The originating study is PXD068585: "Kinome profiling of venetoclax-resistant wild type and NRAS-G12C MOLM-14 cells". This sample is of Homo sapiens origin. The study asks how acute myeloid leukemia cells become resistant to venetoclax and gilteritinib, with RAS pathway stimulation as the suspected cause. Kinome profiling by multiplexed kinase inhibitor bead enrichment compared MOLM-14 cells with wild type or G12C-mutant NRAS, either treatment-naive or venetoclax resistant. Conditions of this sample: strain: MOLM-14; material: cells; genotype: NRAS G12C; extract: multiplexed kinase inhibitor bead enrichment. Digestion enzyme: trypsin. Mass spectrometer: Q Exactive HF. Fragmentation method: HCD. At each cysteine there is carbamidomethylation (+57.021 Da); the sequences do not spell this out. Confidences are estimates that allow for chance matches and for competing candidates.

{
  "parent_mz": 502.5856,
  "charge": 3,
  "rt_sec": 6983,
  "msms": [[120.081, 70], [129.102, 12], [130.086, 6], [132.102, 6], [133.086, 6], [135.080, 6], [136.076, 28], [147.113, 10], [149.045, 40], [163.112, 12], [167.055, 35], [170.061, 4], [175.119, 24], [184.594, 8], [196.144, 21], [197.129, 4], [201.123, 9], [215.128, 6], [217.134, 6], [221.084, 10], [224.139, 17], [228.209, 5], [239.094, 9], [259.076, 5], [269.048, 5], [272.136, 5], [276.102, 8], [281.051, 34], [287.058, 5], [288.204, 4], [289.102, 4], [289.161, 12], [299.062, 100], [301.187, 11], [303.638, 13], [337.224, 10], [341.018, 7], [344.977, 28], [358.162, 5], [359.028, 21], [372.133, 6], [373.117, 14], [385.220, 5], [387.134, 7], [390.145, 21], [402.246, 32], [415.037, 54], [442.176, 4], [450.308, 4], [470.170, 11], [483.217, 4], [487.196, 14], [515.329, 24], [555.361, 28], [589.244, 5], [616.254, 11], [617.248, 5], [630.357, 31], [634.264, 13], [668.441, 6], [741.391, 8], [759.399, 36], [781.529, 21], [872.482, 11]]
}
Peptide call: QM(ox)NPFIEDILNR
Chance of being right: 99%
Modifications: oxidation on M2 | Calculated monoisotopic mass: 1504.7344 Da | Matched intensity: 36% | Bond coverage: 10 of 11 | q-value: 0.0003 | Protein: Exportin-T (XPOT, O43592) | Location: 558-569 | Species: Homo sapiens | Measured neutral mass: 1504.735 Da | Stretches of unproven order: Q1-M2
Peak identities: 175.119 = y1 | 289.161 = y2 | 402.246 = y3 | 515.329 = y4 | 630.357 = y5 | 759.399 = y6 | 872.482 = y7 | 276.102 = b2 | 390.145 = b3 | 487.196 = b4 | 634.264 = b5 | 272.136 = y2-17 | 385.220 = y3-17 | 741.391 = y6-18 | 259.076 = b2-17 | 372.133 = b3-18 | 373.117 = b3-17 | 470.170 = b4-17 | 616.254 = b5-18 | 358.162 = int(IED) | 120.081 = imm(F)